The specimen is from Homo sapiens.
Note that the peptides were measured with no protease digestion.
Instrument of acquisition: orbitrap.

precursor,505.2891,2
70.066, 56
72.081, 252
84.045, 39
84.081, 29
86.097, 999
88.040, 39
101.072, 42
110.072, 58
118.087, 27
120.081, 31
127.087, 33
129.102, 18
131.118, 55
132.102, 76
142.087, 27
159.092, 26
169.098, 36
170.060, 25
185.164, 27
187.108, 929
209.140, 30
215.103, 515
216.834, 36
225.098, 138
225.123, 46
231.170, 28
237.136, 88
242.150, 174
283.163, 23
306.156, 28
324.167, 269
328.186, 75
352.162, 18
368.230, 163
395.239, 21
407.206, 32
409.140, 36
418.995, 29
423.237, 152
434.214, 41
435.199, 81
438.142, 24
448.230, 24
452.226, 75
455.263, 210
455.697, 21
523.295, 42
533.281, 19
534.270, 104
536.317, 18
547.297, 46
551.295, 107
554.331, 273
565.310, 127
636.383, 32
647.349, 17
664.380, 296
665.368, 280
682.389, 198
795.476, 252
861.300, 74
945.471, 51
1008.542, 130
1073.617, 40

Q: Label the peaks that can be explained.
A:
mz,ion
132.102,y1
231.170,y2
368.230,y3
455.263,y4
554.331,y5
682.389,y6
795.476,y7
215.103,b2
328.186,b3
536.317,y5-18
664.380,y6-18
665.368,y6-17
88.040,a1
187.108,a2
209.140,internal HV-28
225.098,internal SH
237.136,internal HV
242.150,internal IQ
306.156,internal VSH-18
324.167,internal VSH
423.237,internal VSHV
452.226,internal QVSH
72.081,immonium V
84.045,immonium Q-17
86.097,immonium L/I
101.072,immonium Q
110.072,immonium H

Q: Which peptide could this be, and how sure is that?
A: DVIQVSHVL
Match confidence: near certain

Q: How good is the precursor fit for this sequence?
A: Compared with the calculated m/z (505.2875), the error amounts to +3.2 ppm.

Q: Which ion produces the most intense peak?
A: m/z 86.097 = immonium L/I; the immonium ion of leucine or isoleucine.